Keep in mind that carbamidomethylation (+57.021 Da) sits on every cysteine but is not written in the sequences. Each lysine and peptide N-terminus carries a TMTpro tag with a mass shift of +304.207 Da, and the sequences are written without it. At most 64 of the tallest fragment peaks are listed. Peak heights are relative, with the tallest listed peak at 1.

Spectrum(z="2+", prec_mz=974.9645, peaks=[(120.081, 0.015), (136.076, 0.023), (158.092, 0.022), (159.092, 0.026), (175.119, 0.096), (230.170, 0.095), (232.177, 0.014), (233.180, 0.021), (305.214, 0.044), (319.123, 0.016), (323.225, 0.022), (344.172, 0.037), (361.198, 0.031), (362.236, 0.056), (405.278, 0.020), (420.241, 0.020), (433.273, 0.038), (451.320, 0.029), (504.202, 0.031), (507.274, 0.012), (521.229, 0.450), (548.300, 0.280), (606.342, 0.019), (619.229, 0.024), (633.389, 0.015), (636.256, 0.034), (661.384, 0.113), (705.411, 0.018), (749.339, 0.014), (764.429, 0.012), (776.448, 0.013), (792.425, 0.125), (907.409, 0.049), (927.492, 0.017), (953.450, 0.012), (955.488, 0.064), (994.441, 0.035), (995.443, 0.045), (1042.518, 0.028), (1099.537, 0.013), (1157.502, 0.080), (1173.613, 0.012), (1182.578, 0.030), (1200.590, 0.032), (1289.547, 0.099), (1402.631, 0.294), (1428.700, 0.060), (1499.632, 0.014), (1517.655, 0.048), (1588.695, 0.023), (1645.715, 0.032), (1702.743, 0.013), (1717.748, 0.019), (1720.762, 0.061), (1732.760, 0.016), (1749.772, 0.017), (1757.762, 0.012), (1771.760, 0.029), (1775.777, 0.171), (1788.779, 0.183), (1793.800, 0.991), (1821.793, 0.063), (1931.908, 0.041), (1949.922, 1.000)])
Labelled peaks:
immonium Y: 136.08
y1-NH3: 158.09
immonium W: 159.09
y1: 175.12
cleaved tag: 305.21
y2-NH3: 344.17
y2: 361.20
b1: 362.24
a2: 405.28
b2: 433.27
y3-NH3: 504.20
y3: 521.23
b3: 548.30
y4-NH3: 619.23
a4: 633.39
y4: 636.26
b4: 661.38
y5: 749.34
a5: 764.43
b5: 792.43
y7: 907.41
a6: 927.49
b6: 955.49
y8: 994.44
b7: 1042.52
b8: 1099.54
y9: 1157.50
b9-H2O: 1182.58
b9: 1200.59
b11: 1428.70
y12-NH3: 1499.63
Ranked matches:
1) GADIMYSGTIDCWR (confidence 99%)
Precursor mass error: +0.0 ppm | Share of listed intensity explained: 36% | Backbone bonds with an ion: 13 of 13 | Source protein: ADP/ATP translocase (LOC103063191, A0A9F5II40) | Measured neutral mass: 1947.914 Da

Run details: In terms of species, the sample is from Python bivittatus. Ventricle lysed in SDS buffer, reduced/alkylated, SP3 digestion with Lys-C/trypsin, TMTpro 16-plex labelling, high-pH reversed-phase fractionation into 12 fractions, nano C18 LC on Q Exactive HF-X, HCD MS2 data-dependent top-15. Sample conditions: material: heart ventricle tissue; mixed: pooled feeding timepoints (TMT multiplex). Enzyme used for proteolysis: trypsin. Acquired on Q Exactive HF-X. Multiply charged fragments may be listed at their singly charged m/z, since the data were charge-deconvoluted.